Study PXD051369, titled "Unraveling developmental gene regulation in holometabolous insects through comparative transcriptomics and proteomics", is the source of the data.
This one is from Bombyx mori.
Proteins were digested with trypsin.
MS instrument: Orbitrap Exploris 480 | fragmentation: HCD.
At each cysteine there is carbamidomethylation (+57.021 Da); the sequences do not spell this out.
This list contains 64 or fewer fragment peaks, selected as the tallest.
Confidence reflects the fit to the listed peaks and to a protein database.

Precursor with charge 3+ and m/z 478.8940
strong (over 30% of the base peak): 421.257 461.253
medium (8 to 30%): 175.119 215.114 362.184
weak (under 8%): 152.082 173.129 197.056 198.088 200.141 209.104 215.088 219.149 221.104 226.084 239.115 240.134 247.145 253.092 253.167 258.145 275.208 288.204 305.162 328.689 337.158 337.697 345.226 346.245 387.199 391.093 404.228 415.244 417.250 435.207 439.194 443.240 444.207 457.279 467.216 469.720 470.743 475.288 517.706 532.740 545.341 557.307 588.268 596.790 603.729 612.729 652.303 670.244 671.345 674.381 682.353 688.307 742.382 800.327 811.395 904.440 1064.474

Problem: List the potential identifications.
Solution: NQKCDDEKELR
Confidence in the match: very strong
Other candidates: n/a

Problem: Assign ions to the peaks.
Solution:
  175.119 y1
  215.114 a2
  226.084 b2-NH3
  288.204 y2
  328.689 y5-H2O^2
  337.697 y5^2
  391.093 int. CDD
  417.250 y3
  444.207 y7-NH3^2
  532.740 y8^2
  545.341 y4
  588.268 y9-NH3^2
  596.790 y9^2
  652.303 y10-NH3^2
  674.381 y5
  904.440 y7
  1064.474 y8
Probable second peptide in the scan: HTAETMEHDGDDTEAKK (4+), giving b2 239.115, y2 275.208, y3 346.245, b4 439.194, y4 475.288, b7 800.327